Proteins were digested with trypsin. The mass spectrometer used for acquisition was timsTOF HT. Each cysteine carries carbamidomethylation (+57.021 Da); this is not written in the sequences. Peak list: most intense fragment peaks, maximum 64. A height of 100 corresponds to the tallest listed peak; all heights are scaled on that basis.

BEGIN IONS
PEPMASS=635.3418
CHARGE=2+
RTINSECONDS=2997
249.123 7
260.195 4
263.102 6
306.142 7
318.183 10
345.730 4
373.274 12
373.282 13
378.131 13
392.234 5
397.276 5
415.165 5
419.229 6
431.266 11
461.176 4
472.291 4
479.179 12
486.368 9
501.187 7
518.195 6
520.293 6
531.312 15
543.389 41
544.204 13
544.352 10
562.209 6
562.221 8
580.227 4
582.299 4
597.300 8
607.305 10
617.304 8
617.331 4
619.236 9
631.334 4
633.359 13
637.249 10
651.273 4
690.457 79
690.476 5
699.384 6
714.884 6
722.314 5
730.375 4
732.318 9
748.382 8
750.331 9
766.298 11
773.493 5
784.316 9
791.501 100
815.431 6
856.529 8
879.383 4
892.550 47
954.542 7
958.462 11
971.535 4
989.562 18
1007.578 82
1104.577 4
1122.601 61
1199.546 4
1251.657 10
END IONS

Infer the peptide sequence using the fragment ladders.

A neutral mass of 1268.669 Da follows from the precursor at m/z 635.3418 with charge 2+.

From the C-terminus, the y series, with water plus one proton (19.018) as its origin:
y2 260.195: +241.177 = possibly K + L/I (order not shown)
y3 373.282: +113.087 = L/I
y4 486.368: +113.086 = L/I
y5 543.389: +57.021 = G
y6 690.457: +147.068 = F
y7 791.501: +101.044 = T
y8 892.550: +101.049 = T
y9 1007.578: +115.028 = D
y10 1122.601: +115.023 = D
What is left from the last y ion to MH+: 147.08 = F

b series (read from the N-terminus; start 1.007, a proton):
b2 263.102: +262.095 = possibly D + F, or M + M (order not shown)
b3 378.131: +115.029 = D
b4 479.179: +101.048 = T
b5 580.227: +101.048 = T
b7 784.316: +204.089 = possibly F + G (order not shown)

Combined: FDDTTFGLL(241.177 Da). These steps give only the mass of each gap. Leu and Ile weigh the same, so both are written L.

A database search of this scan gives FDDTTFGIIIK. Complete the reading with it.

IK weighs 241.179, for the gap of 241.177.
Whole peptide: calculated 1268.665 Da, measured 1268.669.

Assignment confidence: confident, 99%
Fragment ions: 249.12 = int(TF); 260.20 = y(2); 263.10 = b(2); 318.18 = int(FGI); 345.73 = y(6)^2; 373.28 = y(3); 378.13 = b(3); 419.23 = int(TFGI); 431.27 = int(FGII); 479.18 = b(4); 486.37 = y(4); 543.39 = y(5); 562.21 = b(5)-H2O; 580.23 = b(5); 690.46 = y(6); 766.30 = b(7)-H2O; 773.49 = y(7)-H2O; 784.32 = b(7); 791.50 = y(7); 879.38 = b(8)-H2O; 892.55 = y(8); 989.56 = y(9)-H2O; 1007.58 = y(9); 1122.60 = y(10)